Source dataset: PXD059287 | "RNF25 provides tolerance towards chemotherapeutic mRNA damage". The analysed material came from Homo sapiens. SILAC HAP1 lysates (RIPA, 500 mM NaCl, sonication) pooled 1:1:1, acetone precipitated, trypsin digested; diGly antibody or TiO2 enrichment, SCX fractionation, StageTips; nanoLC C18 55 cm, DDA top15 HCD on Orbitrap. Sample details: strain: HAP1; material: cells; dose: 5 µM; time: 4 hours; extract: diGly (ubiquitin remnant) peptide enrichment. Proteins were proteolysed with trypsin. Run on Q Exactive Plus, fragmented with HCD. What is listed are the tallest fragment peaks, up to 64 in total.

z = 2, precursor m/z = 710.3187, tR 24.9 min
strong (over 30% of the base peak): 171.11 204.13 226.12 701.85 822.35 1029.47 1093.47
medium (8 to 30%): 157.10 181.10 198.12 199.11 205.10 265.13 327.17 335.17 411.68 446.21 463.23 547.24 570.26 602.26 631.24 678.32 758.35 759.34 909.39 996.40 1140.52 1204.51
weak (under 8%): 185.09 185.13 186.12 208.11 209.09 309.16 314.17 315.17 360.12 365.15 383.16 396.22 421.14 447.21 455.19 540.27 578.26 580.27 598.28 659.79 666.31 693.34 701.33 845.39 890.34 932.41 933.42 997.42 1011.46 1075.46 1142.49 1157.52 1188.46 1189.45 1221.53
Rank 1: TPQPSSPM[Oxidation]DQMGK
Confidence: high
PTMs: oxidation on M8 | Molecular formula: C57H94N16O22S2 | Theoretical neutral mass: 1418.6170 Da | Intensity explained: 74% | Cleavages seen: 9 of 12 | Protein: AT-rich interactive domain-containing protein 1A (ARID1A, O14497) | Position in protein: 377-389
Fragment ions: int. PS-CO at 157.10, a2 at 171.11, b2-H2O at 181.10, int. PS at 185.09, y2-H2O at 186.12, int. PQ-CO at 198.12, b2 at 199.11, y2 at 204.13, int. PQ at 226.12, b3-H2O at 309.16, b3 at 327.17, y3 at 335.17, int. PM[Oxidation]D at 360.12, y7^2+ at 411.68, y4-NH3 at 446.21, y8^2+ at 455.19, y4 at 463.23, y10^2+ at 547.24, y5 at 578.26, b6-H2O at 580.27, b6 at 598.28, y11-H2O^2+ at 602.26, int. PSSPM[Oxidation]D at 631.24, y12^2+ at 659.79, b7-NH3 at 678.32, y7-CH4SO at 758.35, y7 at 822.35, y8 at 909.39, y9-CH4SO at 932.41, y9-CH4SO isotope at 933.42, y10-CH4SO at 1029.47, y10-H2O at 1075.46, y10 at 1093.47, y11-NH3 at 1204.51, y11 at 1221.53